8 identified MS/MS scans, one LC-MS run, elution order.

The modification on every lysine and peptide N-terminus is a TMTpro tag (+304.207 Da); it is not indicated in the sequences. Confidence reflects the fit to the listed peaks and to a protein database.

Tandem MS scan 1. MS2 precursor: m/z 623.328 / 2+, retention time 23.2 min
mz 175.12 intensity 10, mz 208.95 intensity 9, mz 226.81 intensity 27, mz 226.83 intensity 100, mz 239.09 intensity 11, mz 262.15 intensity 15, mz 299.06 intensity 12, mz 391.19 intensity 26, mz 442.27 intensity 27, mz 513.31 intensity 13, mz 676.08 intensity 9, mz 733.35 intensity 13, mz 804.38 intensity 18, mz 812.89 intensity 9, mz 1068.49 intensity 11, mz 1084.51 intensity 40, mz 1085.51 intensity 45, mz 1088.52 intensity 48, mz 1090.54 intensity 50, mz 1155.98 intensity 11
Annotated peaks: 175.12 is y1, 262.15 is y2, 391.19 is y3, 442.27 is b1, 513.31 is b2, 733.35 is y7, 804.38 is y8
Ranking:
1) HAIGGDESR 99%
Theoretical neutral mass: 1244.6434 Da
Matched intensity: 24%
Taxon: Bdellovibrio bacteriovorus

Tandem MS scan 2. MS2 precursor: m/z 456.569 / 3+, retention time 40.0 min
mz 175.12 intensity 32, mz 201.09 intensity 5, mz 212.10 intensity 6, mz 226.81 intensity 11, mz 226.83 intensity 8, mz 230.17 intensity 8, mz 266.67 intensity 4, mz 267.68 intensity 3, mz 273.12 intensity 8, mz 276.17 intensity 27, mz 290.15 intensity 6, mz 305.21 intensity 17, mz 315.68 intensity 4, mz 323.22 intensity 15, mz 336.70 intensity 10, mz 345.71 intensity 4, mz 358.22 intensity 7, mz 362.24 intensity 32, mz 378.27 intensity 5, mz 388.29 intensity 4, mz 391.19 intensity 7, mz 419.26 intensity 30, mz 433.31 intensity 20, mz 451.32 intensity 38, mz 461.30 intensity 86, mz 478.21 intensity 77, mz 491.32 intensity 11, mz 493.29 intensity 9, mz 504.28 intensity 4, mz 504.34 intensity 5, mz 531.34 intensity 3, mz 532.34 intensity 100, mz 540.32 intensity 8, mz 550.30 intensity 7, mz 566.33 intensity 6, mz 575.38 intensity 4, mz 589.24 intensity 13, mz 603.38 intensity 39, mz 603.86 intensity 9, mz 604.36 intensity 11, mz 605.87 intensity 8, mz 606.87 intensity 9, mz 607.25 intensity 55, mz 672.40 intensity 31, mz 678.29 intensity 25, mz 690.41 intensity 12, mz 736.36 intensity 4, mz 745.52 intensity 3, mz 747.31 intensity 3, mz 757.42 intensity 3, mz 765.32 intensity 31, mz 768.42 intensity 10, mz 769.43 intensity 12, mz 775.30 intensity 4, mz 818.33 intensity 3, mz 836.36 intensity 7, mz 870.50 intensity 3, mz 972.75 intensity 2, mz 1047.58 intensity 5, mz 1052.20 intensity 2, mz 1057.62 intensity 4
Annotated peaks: 175.12 is y1, 201.09 is AE internal, 273.12 is y2-17, 290.15 is y2, 305.21 is intact tag, 362.24 is b1, 433.31 is a2, 461.30 is b2, 478.21 is y4, 504.34 is a3, 532.34 is b3, 575.38 is a4, 589.24 is y5-18, 603.38 is b4, 607.25 is y5, 672.40 is b5-18, 678.29 is y6, 690.41 is b5, 747.31 is y7-18, 765.32 is y7, 836.36 is y8
Ranking:
1) GVAASAEGMDR 99%
Theoretical neutral mass: 1366.6836 Da
Matched intensity: 65%
Taxon: Bdellovibrio bacteriovorus

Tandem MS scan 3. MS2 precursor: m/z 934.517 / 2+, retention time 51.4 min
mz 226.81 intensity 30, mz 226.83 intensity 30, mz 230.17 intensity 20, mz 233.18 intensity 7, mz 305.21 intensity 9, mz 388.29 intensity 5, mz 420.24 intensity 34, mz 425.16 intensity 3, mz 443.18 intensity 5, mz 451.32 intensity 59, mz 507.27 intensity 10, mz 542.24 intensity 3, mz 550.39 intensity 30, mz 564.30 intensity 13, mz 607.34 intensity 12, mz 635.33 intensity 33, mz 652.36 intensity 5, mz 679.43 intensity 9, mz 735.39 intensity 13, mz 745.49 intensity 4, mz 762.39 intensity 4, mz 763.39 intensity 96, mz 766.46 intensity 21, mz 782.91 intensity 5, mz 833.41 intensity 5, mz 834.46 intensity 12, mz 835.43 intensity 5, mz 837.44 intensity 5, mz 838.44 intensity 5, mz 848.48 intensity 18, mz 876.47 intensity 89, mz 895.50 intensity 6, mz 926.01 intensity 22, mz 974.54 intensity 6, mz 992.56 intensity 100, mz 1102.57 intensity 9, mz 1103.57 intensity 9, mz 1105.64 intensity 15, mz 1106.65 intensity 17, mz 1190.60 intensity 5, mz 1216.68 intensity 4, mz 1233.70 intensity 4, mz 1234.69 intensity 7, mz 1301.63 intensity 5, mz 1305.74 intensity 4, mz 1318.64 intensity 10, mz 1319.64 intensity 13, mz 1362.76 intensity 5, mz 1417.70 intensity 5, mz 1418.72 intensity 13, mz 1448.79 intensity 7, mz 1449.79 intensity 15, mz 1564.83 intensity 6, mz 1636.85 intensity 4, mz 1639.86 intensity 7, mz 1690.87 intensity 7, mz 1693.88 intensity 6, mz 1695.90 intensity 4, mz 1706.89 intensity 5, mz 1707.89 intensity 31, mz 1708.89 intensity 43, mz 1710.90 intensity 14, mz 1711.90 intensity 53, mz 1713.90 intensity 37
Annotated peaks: 305.21 is intact tag, 420.24 is b1, 443.18 is PESE internal, 451.32 is y1, 507.27 is b2, 542.24 is PESEV internal, 550.39 is y2, 564.30 is b3, 607.34 is a4, 635.33 is b4, 679.43 is y3, 735.39 is a5, 763.39 is b5, 766.46 is y4, 848.48 is a6, 876.47 is b6, 895.50 is y5, 974.54 is y6-18, 992.56 is y6, 1102.57 is b8, 1103.57 is b8 M+1, 1105.64 is y7, 1106.65 is y7 M+1, 1216.68 is y8-17, 1233.70 is y8, 1318.64 is b10, 1319.64 is b10 M+1, 1417.70 is b11, 1448.79 is y11
Ranking:
1) DSGAQLPESEVK 99%
Theoretical neutral mass: 1867.0184 Da
Matched intensity: 60%
Taxon: Bdellovibrio bacteriovorus

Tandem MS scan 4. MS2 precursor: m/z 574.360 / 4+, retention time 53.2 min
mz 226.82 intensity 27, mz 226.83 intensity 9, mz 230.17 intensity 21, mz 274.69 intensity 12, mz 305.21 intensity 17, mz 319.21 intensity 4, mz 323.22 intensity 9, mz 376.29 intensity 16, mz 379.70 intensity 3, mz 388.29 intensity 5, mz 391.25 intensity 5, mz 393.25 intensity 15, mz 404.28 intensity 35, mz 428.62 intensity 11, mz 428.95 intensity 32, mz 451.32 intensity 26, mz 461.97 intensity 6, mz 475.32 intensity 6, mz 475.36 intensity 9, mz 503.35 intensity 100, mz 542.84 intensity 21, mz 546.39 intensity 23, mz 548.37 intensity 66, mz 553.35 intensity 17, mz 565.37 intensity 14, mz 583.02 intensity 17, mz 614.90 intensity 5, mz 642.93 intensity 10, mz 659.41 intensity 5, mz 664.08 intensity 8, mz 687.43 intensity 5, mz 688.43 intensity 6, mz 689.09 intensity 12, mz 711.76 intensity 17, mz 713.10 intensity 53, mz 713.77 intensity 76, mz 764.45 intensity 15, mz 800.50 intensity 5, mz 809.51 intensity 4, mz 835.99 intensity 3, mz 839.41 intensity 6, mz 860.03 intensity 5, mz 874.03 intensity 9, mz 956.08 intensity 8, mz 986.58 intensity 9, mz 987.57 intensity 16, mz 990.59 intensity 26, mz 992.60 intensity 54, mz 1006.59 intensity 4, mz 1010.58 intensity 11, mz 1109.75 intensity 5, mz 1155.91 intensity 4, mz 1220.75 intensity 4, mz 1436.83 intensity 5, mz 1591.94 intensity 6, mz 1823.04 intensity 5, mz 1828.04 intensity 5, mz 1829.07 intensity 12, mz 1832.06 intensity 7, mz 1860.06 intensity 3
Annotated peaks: 274.69 is y2^2, 305.21 is intact tag, 428.95 is b3^3, 451.32 is y1, 461.97 is b4^3, 548.37 is y2, 583.02 is b7^3, 642.93 is b3^2, 659.41 is y3-18, 764.45 is y4, 800.50 is b6-18^2, 809.51 is b6^2, 874.03 is b7^2, 1010.58 is y6
Ranking:
1) KKDVFSEPK 99%
Theoretical neutral mass: 2293.4152 Da
Matched intensity: 25%
Taxon: Bdellovibrio bacteriovorus

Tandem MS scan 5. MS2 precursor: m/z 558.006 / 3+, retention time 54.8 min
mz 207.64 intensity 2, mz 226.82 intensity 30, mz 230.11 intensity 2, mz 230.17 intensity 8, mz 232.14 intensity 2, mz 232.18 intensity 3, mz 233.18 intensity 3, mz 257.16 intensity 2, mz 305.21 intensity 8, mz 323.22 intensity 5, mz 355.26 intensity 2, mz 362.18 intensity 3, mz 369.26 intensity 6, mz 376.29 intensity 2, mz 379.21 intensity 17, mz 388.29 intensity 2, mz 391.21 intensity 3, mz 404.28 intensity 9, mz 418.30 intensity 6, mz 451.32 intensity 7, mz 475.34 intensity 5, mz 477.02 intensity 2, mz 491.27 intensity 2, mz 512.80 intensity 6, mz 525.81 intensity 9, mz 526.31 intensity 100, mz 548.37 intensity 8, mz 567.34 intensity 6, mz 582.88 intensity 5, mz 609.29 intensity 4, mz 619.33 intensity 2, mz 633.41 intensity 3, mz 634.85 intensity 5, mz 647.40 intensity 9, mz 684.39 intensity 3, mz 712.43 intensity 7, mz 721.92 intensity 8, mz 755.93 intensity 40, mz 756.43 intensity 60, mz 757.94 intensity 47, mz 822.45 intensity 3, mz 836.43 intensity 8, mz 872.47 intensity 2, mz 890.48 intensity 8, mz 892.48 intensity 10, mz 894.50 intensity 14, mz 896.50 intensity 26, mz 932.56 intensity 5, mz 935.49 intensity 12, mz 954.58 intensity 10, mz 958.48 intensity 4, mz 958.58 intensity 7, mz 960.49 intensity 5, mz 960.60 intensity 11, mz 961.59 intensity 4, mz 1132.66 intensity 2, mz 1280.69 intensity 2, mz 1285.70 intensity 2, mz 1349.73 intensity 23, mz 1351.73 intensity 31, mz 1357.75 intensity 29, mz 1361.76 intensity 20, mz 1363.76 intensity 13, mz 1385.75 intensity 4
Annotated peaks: 232.14 is y2, 305.21 is intact tag, 369.26 is b1^2, 379.21 is y3, 475.34 is b3^2, 582.88 is b5^2, 609.29 is y5, 647.40 is b6^2, 836.43 is y7, 935.49 is y8
Ranking:
1) KVLNTEFGR 90%
Theoretical neutral mass: 1670.9965 Da
Matched intensity: 11%
Taxon: Bdellovibrio bacteriovorus

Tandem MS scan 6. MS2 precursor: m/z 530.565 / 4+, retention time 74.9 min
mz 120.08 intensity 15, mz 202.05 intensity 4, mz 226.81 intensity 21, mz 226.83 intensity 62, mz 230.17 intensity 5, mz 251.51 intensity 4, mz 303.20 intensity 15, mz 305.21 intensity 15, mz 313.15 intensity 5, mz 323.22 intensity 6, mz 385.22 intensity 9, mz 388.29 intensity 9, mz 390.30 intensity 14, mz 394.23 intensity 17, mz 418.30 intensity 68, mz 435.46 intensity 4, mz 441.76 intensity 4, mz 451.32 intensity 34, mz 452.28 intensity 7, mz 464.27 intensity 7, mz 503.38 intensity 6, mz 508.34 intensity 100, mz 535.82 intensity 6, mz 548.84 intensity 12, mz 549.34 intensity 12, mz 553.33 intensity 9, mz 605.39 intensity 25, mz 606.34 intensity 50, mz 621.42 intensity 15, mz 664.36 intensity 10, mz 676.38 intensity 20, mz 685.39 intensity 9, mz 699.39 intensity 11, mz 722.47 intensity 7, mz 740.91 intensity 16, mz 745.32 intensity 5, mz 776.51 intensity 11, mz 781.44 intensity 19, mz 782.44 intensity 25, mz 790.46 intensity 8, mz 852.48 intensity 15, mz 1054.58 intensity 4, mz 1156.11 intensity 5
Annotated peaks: 305.21 is intact tag, 390.30 is a1, 418.30 is b1, 451.32 is y1, 508.34 is y2, 548.84 is b4^2, 549.34 is b2, 606.34 is b5^2, 621.42 is y3, 664.36 is b3, 699.39 is b6^2, 722.47 is y4, 740.91 is b7-18^2
Ranking:
1) LMDKDWTIGK 99%
Theoretical neutral mass: 2118.2329 Da
Matched intensity: 50%
Taxon: Bdellovibrio bacteriovorus

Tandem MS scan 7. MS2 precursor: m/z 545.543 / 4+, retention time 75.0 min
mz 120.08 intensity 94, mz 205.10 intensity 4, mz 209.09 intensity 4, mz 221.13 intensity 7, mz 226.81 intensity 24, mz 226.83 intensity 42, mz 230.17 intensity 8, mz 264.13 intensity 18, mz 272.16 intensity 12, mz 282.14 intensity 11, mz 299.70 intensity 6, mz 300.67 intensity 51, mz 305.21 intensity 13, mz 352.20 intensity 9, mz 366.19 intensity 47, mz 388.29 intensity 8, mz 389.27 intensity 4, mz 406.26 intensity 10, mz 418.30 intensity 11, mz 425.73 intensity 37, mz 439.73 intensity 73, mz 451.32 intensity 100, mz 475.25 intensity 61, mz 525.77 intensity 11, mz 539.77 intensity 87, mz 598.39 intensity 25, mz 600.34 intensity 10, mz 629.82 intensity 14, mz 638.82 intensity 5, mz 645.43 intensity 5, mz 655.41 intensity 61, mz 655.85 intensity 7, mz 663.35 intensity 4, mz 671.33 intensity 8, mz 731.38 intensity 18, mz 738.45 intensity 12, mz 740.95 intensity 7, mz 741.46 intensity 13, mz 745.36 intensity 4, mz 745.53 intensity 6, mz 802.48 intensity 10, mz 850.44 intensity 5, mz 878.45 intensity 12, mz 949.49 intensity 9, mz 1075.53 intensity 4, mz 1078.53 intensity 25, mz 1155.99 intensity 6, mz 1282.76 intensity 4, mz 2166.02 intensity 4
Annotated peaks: 120.08 is imm F, 205.10 is FG internal, 272.16 is b2^2, 299.70 is y2^2, 300.67 is b3^2, 305.21 is intact tag, 366.19 is b4^2, 406.26 is b1, 439.73 is b5^2, 451.32 is y1, 475.25 is b6^2, 539.77 is b7^2, 598.39 is y2, 600.34 is b3, 629.82 is b9-18^2, 638.82 is b9^2, 655.41 is y3, 731.38 is b4, 802.48 is y4, 878.45 is b5, 949.49 is b6, 1078.53 is b7
Ranking:
1) THGMFAEPTTFGFK 99%
Theoretical neutral mass: 2178.1429 Da
Matched intensity: 73%
Taxon: Bdellovibrio bacteriovorus

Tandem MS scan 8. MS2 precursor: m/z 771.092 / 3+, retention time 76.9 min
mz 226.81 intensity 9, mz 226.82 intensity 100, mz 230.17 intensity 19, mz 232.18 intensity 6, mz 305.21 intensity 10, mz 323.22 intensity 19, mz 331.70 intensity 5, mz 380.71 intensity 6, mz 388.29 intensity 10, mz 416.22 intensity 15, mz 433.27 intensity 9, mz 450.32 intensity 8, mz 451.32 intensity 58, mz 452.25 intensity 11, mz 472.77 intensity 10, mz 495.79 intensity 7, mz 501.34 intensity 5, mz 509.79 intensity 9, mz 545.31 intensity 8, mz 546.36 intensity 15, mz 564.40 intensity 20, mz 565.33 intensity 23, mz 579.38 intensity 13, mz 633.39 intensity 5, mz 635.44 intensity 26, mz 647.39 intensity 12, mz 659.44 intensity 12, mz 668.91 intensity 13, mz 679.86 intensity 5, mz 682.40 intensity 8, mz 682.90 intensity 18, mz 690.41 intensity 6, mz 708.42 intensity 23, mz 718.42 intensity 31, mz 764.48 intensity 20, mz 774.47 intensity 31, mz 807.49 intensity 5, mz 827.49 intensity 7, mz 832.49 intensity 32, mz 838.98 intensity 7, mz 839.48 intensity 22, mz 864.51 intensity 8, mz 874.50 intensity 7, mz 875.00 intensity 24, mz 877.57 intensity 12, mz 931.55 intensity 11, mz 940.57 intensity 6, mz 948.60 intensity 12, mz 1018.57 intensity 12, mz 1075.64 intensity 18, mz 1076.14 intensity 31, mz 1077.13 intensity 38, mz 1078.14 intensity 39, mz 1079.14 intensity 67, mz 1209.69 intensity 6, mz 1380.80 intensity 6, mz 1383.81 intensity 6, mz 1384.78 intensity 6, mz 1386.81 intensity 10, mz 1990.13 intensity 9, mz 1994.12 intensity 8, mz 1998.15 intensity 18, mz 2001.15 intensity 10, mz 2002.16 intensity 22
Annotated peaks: 305.21 is intact tag, 451.32 is y1, 452.25 is b1, 501.34 is b2-64, 565.33 is b2, 579.38 is y2, 690.41 is y3-18, 708.42 is y3, 807.49 is y4, 832.49 is b5, 864.51 is y5, 1018.57 is b6
Ranking:
1) M[Oxidation]IPLGWAETGAGVEQK 99%
Theoretical neutral mass: 2310.2539 Da
Matched intensity: 19%
Taxon: Bdellovibrio bacteriovorus

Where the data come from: Source species: Bdellovibrio bacteriovorus HD100. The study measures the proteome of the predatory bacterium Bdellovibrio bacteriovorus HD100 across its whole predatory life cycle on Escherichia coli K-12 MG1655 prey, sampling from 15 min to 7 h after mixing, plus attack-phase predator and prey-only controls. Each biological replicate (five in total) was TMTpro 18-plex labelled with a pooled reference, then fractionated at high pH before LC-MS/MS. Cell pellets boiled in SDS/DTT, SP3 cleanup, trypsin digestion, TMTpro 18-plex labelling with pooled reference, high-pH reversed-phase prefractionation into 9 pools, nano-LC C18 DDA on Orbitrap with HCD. Sample conditions: strain: HD100 and K-12 MG1655; material: cell pellet; genotype: wild type; medium: Ca/HEPES buffer. Peptides were produced with trypsin as the protease. MS instrument: Orbitrap Fusion Lumos.